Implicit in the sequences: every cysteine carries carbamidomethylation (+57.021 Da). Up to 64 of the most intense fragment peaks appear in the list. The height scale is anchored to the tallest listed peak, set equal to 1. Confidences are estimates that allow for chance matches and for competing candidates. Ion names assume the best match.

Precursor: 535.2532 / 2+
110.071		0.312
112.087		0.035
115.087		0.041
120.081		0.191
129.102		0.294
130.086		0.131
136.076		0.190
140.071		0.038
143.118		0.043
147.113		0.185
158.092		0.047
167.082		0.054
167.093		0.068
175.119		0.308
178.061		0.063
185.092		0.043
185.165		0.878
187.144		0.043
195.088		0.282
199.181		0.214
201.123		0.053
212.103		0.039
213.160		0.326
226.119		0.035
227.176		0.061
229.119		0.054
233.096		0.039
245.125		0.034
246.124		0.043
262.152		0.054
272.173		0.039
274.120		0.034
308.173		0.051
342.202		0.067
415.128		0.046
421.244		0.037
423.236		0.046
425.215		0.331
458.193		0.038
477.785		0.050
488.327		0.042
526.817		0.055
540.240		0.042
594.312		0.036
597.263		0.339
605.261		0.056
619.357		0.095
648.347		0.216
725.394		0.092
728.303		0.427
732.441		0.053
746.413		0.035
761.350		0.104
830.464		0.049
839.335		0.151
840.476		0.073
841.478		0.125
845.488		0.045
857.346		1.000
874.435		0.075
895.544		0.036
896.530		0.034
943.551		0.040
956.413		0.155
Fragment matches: 112.09 (imm R-NH3), 136.08 (imm Y), 158.09 (y1-NH3), 175.12 (y1), 185.17 (a2), 201.12 (VE-CO internal), 213.16 (b2), 229.12 (VE internal), 245.13 (y2-NH3), 262.15 (y2), 342.20 (b3), 425.22 (y3), 540.24 (y4), 597.26 (y5), 728.30 (y6), 839.34 (y7-H2O), 857.35 (y7), 956.41 (y8)
Candidates, best first:
#1 LVEMGDYSR - confident
Modified residues: none
Error: +0.8 ppm
Bond coverage: 8 of 8
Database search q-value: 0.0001
Protein: Alanine--tRNA ligase (alaS, A0A857DI90)
Precursor neutral mass: 1068.492 Da
Order taken from the database: none

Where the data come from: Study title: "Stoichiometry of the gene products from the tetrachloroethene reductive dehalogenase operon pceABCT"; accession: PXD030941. The sample analysed here came from Dehalobacter restrictus. Proteolysis was carried out with trypsin. Setup: Orbitrap Exploris 480, HCD.